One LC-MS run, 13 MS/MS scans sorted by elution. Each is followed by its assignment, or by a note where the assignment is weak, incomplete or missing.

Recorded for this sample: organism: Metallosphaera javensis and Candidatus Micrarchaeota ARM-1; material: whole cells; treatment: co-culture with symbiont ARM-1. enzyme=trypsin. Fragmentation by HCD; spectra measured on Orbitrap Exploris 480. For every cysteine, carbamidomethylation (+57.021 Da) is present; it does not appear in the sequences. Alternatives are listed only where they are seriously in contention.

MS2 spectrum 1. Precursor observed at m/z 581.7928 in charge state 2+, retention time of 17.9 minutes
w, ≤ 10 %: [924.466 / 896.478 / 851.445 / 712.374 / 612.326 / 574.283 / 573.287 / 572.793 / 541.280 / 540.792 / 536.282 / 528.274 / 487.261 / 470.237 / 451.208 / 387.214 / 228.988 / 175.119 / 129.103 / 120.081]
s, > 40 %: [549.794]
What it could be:
1. FM(ox)RPQPGSAR (fairly high, 90%)
Share of listed intensity explained: 90%
Precursor neutral mass: 1161.571 Da
Assigned peaks: 120.081 [imm(F)], 175.119 [y(1)+], 387.214 [b(3)-CH4SO+], 451.208 [b(3)+], 470.237 [y(5)-NH3+], 487.261 [y(5)+], 549.794 [parent-CH4SO++], 572.793 [parent-H2O++], 573.287 [parent-NH3++], 612.326 [b(5)-CH4SO+], 712.374 [y(7)+], 851.445 [y(8)-NH3+], 924.466 [b(9)-CH4SO+]

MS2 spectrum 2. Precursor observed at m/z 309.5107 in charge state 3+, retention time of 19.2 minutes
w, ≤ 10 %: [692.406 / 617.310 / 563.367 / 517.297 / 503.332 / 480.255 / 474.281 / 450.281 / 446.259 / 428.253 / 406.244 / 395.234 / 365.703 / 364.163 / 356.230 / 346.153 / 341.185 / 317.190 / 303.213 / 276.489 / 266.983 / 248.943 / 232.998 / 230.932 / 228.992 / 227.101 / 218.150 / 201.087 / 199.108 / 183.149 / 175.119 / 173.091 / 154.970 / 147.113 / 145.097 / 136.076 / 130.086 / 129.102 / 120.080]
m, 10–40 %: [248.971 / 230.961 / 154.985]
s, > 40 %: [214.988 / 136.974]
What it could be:
1. HPELFKR (fairly high, 90%)
Share of listed intensity explained: 7%
Precursor neutral mass: 925.510 Da
Assigned peaks: 120.080 [imm(F)], 175.119 [y(1)+], 303.213 [y(2)+], 346.153 [b(3)-H2O+], 364.163 [b(3)+], 395.234 [y(6)++], 450.281 [y(3)+], 563.367 [y(4)+], 692.406 [y(5)+]

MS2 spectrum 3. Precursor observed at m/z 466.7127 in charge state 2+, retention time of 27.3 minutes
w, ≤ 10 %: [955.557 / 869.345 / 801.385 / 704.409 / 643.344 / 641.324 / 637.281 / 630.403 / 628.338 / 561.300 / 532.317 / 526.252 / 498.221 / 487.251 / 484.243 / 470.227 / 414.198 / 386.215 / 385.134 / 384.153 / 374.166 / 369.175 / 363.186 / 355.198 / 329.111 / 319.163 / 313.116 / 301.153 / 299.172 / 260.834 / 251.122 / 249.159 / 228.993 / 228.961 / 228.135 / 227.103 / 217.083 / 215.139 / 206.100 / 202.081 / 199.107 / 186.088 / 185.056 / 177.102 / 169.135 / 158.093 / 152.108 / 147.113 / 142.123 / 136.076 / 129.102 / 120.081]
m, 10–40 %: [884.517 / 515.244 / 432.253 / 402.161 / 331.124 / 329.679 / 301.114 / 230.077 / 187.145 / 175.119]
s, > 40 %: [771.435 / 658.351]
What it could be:
1. MFQYTDK (fairly high, 90%)
Share of listed intensity explained: 9%
Precursor neutral mass: 931.411 Da
Assigned peaks: 120.081 [imm(F)], 129.102 [y(1)-H2O+], 136.076 [imm(Y)], 147.113 [y(1)+], 251.122 [a(2)+], 363.186 [y(3)+], 526.252 [y(4)+], 637.281 [y(5)-NH3+], 801.385 [y(6)+]

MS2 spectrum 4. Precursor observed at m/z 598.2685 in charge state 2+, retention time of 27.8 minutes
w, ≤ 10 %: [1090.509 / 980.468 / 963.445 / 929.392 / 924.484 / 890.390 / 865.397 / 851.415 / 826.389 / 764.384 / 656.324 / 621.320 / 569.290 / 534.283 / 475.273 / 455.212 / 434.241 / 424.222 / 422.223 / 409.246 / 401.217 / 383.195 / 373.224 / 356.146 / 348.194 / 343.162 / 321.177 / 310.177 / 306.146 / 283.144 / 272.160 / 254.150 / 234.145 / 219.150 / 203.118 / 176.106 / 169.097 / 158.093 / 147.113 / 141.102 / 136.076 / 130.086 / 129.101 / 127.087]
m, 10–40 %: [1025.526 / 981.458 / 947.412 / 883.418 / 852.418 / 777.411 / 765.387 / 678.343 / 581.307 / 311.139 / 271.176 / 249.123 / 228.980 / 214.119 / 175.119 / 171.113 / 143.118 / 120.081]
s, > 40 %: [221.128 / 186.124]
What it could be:
1. TFGSM(ox)SFTSSK (high, 99%)
Share of listed intensity explained: 35%
Precursor neutral mass: 1194.522 Da
Assigned peaks: 120.081 [imm(F)], 129.101 [y(1)-H2O+], 130.086 [y(1)-NH3+], 147.113 [y(1)+], 221.128 [a(2)+], 234.145 [y(2)+], 249.123 [b(2)+], 306.146 [b(3)+], 321.177 [y(3)+], 422.223 [y(4)+], 569.290 [y(5)+], 656.324 [y(6)+], 826.389 [y(8)-CH4SO+], 883.418 [y(9)-CH4SO+], 890.390 [y(8)+], 947.412 [y(9)+]
Likely interfering peptide: NVESPEEVYK/2 at m/z 597.29, with 214.119 [b(2)+], 310.177 [y(2)+], 343.162 [b(3)+], 409.246 [y(3)+], 764.384 [y(6)+], 851.415 [y(7)+]

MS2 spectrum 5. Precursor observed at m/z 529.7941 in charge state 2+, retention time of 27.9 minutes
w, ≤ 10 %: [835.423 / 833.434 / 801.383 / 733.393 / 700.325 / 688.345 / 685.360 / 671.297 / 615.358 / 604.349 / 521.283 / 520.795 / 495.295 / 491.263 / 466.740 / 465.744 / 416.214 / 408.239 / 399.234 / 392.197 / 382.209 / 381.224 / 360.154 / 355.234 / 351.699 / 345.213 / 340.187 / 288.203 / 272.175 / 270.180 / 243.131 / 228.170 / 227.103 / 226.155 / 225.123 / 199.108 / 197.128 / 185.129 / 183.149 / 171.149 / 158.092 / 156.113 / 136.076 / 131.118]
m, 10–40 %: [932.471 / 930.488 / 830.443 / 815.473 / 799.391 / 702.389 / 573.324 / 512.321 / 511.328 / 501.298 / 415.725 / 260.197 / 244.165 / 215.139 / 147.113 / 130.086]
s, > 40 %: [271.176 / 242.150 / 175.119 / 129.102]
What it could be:
1. KPCAWGVLK (fairly high, 90%)
Share of listed intensity explained: 26%
Precursor neutral mass: 1057.574 Da
Assigned peaks: 129.102 [y(1)-H2O+], 130.086 [y(1)-NH3+], 147.113 [y(1)+], 226.155 [b(2)+], 260.197 [y(2)+], 465.744 [y(8)++], 521.283 [parent-NH3++], 700.325 [b(6)+], 799.391 [b(7)+], 833.434 [y(7)+], 930.488 [y(8)+]

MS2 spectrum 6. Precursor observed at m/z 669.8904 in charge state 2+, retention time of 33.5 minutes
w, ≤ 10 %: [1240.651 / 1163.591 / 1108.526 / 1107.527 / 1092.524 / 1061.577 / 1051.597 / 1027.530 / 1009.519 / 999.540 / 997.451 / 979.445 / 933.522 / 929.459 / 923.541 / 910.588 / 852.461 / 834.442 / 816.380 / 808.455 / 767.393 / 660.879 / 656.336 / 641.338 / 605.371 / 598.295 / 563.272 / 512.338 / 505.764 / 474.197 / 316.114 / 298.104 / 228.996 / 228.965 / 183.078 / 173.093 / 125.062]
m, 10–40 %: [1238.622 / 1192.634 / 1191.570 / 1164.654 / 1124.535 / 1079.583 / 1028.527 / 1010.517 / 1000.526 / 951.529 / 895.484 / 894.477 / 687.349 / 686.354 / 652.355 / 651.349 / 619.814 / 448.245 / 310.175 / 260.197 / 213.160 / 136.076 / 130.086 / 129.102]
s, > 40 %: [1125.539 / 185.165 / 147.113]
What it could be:
1. EADLARPVVQIK (high, 99%)
Share of listed intensity explained: 27%
Precursor neutral mass: 1337.766 Da
Assigned peaks: 129.102 [y(1)-H2O+], 130.086 [y(1)-NH3+], 147.113 [y(1)+], 173.093 [a(2)+], 183.078 [b(2)-H2O+], 260.197 [y(2)+], 298.104 [b(3)-H2O+], 316.114 [b(3)+], 512.338 [y(9)++], 605.371 [y(11)++], 656.336 [b(6)+], 660.879 [parent-H2O++], 834.442 [b(8)-H2O+], 852.461 [b(8)+], 910.588 [y(8)+], 933.522 [b(9)-H2O+], 951.529 [b(9)+], 1051.597 [a(10)+], 1061.577 [b(10)-H2O+], 1079.583 [b(10)+]

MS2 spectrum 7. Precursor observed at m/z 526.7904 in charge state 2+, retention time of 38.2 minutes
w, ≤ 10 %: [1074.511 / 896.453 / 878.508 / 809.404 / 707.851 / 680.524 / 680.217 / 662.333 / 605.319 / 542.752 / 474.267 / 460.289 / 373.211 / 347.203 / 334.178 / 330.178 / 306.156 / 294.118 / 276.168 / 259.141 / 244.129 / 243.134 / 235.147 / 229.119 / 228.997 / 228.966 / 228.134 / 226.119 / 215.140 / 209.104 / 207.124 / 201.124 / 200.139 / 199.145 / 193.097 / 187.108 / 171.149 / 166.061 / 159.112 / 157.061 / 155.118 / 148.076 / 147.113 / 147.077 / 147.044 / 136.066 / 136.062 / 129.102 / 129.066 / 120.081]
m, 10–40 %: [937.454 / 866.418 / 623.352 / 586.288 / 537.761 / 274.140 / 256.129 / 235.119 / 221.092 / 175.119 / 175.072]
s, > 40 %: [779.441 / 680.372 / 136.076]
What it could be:
1. SSVVGYLATR (high, 99%)
Share of listed intensity explained: 66%
Precursor neutral mass: 1051.566 Da
Assigned peaks: 136.076 [imm(Y)], 147.077 [a(2)+], 157.061 [b(2)-H2O+], 159.112 [internal-SV-CO], 171.149 [internal-VV-CO], 175.072 [b(2)+], 175.119 [y(1)+], 187.108 [internal-SV], 193.097 [internal-GY-CO], 199.145 [internal-VV], 221.092 [internal-GY], 256.129 [b(3)-H2O+], 259.141 [y(2)-NH3+], 274.140 [b(3)+], 276.168 [y(2)+], 330.178 [y(3)-NH3+], 334.178 [internal-GYL], 347.203 [y(3)+], 373.211 [b(4)+], 460.289 [y(4)+], 474.267 [y(9)-H2O++], 623.352 [y(5)+], 680.372 [y(6)+], 779.441 [y(7)+], 878.508 [y(8)+]

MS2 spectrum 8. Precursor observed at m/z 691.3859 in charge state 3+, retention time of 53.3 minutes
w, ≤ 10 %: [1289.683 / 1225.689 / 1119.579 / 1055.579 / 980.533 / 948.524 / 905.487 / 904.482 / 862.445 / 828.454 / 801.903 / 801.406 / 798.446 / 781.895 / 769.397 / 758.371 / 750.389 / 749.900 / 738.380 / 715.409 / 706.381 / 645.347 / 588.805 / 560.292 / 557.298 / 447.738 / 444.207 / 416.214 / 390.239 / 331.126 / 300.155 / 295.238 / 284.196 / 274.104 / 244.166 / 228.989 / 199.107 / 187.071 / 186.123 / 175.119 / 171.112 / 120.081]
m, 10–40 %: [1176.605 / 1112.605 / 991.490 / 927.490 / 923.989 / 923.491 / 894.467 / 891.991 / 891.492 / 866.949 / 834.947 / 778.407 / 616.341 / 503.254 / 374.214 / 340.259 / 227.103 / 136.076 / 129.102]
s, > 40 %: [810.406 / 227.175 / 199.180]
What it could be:
1. ILLLGSGELGKEM(ox)VIEAQR (high, 99%)
Share of listed intensity explained: 82%
Precursor neutral mass: 2071.136 Da
Assigned peaks: 171.112 [internal-LG], 175.119 [y(1)+], 186.123 [internal-GK], 187.071 [internal-GE], 199.180 [a(2)+], 227.175 [b(2)+], 274.104 [internal-SGE], 284.196 [internal-LLG], 300.155 [internal-GEL], 331.126 [internal-GSGE], 340.259 [b(3)+], 374.214 [y(3)+], 503.254 [y(4)+], 560.292 [y(9)++], 588.805 [y(10)++], 616.341 [y(5)+], 645.347 [y(11)++], 706.381 [y(13)-CH4SO++], 715.409 [y(6)+], 738.380 [y(13)++], 749.900 [y(14)-CH4SO++], 778.407 [y(15)-CH4SO++], 781.895 [y(14)++], 798.446 [y(7)-CH4SO+], 801.406 [y(15)-H2O++], 801.903 [y(15)-H2O++ iso1], 810.406 [y(15)++], 834.947 [y(16)-CH4SO++], 862.445 [y(7)+], 866.949 [y(16)++], 891.492 [y(17)-CH4SO++], 891.991 [y(17)-CH4SO++ iso1], 923.491 [y(17)++], 923.989 [y(17)++ iso1], 927.490 [y(8)-CH4SO+], 991.490 [y(8)+], 1055.579 [y(9)-CH4SO+], 1112.605 [y(10)-CH4SO+], 1119.579 [y(9)+], 1176.605 [y(10)+], 1225.689 [y(11)-CH4SO+], 1289.683 [y(11)+]

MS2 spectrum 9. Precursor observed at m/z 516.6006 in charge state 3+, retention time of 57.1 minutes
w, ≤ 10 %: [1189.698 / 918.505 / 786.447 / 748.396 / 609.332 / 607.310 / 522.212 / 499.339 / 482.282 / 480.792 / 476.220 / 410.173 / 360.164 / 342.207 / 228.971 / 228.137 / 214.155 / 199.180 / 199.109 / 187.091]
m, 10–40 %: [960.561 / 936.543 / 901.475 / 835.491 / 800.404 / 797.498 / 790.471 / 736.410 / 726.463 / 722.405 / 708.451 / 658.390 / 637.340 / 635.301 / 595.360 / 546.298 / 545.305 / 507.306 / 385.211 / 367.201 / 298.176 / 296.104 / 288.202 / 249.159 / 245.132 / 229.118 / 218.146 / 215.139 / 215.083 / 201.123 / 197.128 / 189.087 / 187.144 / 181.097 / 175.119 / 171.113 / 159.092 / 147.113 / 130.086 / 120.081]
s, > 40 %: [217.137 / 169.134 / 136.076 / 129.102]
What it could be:
1. KYDDLIYVM(ox)LMK (low, 45%)
2. KYDDLIYVMLM(ox)K (low, 40%)
Localization is not certain.
Precursor neutral mass: 1546.780 Da
Assigned peaks (top candidate): 129.102 [y(1)-H2O+], 130.086 [y(1)-NH3+], 136.076 [imm(Y)], 147.113 [y(1)+], 522.212 [b(4)+], 607.310 [a(5)+], 635.301 [b(5)+], 637.340 [y(5)+], 736.410 [y(6)-CH4SO+], 748.396 [b(6)+], 800.404 [y(6)+]

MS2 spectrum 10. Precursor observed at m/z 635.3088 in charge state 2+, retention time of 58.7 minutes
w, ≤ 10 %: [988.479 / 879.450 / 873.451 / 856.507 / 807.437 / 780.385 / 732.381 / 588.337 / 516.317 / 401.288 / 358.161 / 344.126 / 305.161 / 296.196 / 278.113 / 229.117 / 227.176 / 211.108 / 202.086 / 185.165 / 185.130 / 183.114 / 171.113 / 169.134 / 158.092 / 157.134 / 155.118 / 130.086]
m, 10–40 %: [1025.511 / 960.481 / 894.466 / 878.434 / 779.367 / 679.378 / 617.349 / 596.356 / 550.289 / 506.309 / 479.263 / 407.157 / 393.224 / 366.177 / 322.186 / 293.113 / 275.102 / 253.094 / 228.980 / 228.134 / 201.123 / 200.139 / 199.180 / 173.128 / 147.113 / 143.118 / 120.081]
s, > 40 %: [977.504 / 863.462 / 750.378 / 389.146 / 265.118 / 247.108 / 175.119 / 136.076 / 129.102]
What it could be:
1. EYNLDELAFR (high, 99%)
Share of listed intensity explained: 60%
Precursor neutral mass: 1268.603 Da
Assigned peaks: 120.081 [imm(F)], 136.076 [imm(Y)], 157.134 [internal-LA-CO], 158.092 [y(1)-NH3+], 175.119 [y(1)+], 185.130 [internal-LA], 200.139 [internal-NL-CO], 201.123 [internal-LD-CO], 228.134 [internal-NL], 229.117 [internal-LD], 265.118 [a(2)+], 275.102 [b(2)-H2O+], 278.113 [internal-YN], 293.113 [b(2)+], 305.161 [y(2)-NH3+], 322.186 [y(2)+], 358.161 [internal-LDE], 389.146 [b(3)-H2O+], 393.224 [y(3)+], 407.157 [b(3)+], 506.309 [y(4)+], 750.378 [y(6)+], 863.462 [y(7)+], 960.481 [y(8)-NH3+], 977.504 [y(8)+]

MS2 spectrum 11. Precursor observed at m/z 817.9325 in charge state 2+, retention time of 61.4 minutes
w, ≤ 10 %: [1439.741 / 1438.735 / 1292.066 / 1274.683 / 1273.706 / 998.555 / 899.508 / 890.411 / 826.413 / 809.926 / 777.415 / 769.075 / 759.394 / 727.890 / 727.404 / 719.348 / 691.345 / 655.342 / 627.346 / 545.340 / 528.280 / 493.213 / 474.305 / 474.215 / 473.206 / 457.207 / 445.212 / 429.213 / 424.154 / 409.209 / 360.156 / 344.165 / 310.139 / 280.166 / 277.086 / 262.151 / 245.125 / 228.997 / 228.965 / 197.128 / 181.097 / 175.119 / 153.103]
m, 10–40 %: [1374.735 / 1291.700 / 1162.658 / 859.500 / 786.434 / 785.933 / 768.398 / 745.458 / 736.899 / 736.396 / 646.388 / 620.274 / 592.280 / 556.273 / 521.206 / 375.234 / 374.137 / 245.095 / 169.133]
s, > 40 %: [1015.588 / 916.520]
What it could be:
1. VPM(ox)EFVGNVTAVLSR (high, 99%)
Share of listed intensity explained: 89%
Precursor neutral mass: 1633.850 Da
Assigned peaks: 169.133 [a(2)+], 175.119 [y(1)+], 197.128 [b(2)+], 245.095 [internal-PM(ox)], 245.125 [y(2)-NH3+], 262.151 [y(2)+], 277.086 [internal-M(ox)E], 280.166 [b(3)-CH4SO+], 344.165 [b(3)+], 374.137 [internal-PM(ox)E], 375.234 [y(3)+], 409.209 [b(4)-CH4SO+], 424.154 [internal-M(ox)EF], 445.212 [a(4)+], 473.206 [b(4)+], 474.305 [y(4)+], 521.206 [internal-PM(ox)EF], 545.340 [y(5)+], 556.273 [b(5)-CH4SO+], 592.280 [a(5)+], 620.274 [b(5)+], 646.388 [y(6)+], 655.342 [b(6)-CH4SO+], 691.345 [a(6)+], 719.348 [b(6)+], 736.396 [y(14)-CH4SO++], 736.899 [y(14)-CH4SO++ iso1], 745.458 [y(7)+], 759.394 [y(14)-H2O++], 768.398 [y(14)++], 785.933 [parent-CH4SO++], 786.434 [parent-CH4SO++ iso1], 826.413 [b(8)-CH4SO+], 859.500 [y(8)+], 890.411 [b(8)+], 916.520 [y(9)+], 998.555 [y(10)-NH3+], 1015.588 [y(10)+], 1162.658 [y(11)+], 1274.683 [y(12)-NH3+], 1291.700 [y(12)+], 1374.735 [y(13)-CH4SO+], 1438.735 [y(13)+], 1439.741 [y(13)+ iso1]

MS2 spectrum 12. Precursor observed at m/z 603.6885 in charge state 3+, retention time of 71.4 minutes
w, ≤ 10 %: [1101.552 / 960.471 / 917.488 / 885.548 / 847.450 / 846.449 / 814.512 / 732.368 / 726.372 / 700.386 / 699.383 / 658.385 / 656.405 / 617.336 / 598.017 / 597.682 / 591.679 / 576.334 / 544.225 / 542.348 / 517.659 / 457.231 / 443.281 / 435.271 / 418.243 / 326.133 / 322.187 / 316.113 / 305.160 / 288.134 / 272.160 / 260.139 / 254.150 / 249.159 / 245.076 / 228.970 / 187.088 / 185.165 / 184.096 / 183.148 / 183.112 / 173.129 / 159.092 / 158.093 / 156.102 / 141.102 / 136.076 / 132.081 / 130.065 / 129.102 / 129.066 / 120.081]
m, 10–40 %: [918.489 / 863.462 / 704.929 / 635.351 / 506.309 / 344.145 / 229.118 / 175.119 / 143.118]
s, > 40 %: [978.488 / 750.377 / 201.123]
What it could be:
1. (ac)-SEKPIDLVVKLLQER (low, 60%)
Precursor neutral mass: 1808.044 Da
Assigned peaks: 158.093 [y(1)-NH3+], 175.119 [y(1)+], 443.281 [y(7)++], 517.659 [y(13)+++], 576.334 [b(10)++], 597.682 [parent-H2O+++], 598.017 [parent-H2O+++ iso1], 658.385 [y(5)+], 885.548 [y(7)+]

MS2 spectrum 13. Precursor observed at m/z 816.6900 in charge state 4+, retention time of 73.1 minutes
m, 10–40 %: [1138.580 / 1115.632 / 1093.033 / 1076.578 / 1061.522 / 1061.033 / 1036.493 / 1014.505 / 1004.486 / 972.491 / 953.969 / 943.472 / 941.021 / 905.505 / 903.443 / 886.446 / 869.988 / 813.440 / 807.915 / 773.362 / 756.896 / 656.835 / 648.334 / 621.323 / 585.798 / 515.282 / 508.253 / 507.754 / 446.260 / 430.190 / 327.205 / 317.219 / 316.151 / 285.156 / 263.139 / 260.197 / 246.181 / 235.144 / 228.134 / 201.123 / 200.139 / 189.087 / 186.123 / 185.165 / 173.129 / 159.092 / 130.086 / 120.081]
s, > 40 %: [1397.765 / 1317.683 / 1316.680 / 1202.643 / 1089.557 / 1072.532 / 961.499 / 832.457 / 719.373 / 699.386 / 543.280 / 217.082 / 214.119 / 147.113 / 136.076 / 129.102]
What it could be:
1. KGIGEACGLQVGAAAAAILDPGQGKDVLDEVIK (high, 99%)
Share of listed intensity explained: 34%
Precursor neutral mass: 3262.731 Da
Assigned peaks: 129.102 [y(1)-H2O+], 130.086 [y(1)-NH3+], 147.113 [y(1)+], 186.123 [b(2)+], 214.119 [internal-AAA], 228.134 [internal-GIG], 260.197 [y(2)+], 285.156 [internal-QVG], 327.205 [internal-AAAI], 507.754 [b(10)++], 508.253 [b(10)++ iso1], 585.798 [b(12)++], 621.323 [b(13)++], 656.835 [b(14)++], 699.386 [y(13)++], 756.896 [y(14)++], 773.362 [b(8)+], 813.440 [y(15)++], 869.988 [y(16)++], 886.446 [b(9)+], 905.505 [y(17)++], 941.021 [y(18)++], 1014.505 [b(10)+], 1115.632 [y(10)+], 1397.765 [y(13)+]